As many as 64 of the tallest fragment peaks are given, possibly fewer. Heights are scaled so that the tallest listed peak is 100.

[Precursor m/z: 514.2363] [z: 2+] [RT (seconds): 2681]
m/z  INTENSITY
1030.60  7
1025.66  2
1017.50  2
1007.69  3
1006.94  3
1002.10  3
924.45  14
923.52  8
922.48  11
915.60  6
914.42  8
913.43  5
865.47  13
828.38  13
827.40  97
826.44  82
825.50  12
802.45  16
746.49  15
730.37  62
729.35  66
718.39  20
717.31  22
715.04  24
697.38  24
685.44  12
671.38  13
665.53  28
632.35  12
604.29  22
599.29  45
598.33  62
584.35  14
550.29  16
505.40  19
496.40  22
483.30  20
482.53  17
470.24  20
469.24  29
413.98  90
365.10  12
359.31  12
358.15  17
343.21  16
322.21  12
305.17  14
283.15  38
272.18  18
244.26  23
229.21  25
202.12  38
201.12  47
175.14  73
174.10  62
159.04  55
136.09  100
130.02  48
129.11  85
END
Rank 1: NSPMEFFR
Estimated probability: 0.99
Error: -1.2 ppm; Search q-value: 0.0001; Protein match: Ribosomal protein S6 kinase delta-1 (Rps6kc1, Q8BLK9); Residues: 589-596
Annotated peaks:
- 175.14: y_1
- 322.21: y_2
- 469.24: y_3
- 598.33: y_4
- 729.35: y_5
- 365.10: y_5++
- 826.44: y_6
- 413.98: y_6++
- 913.43: y_7
- 305.17: y_2-NH3
- 174.10: a_2
- 505.40: p-H2O++

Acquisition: The sample was sourced from Mus musculus. The enzyme used for digestion was trypsin. The instrument in this experiment was Orbitrap Fusion Lumos; ions were fragmented by HCD. Expect fragment mass errors of up to 0.5 m/z.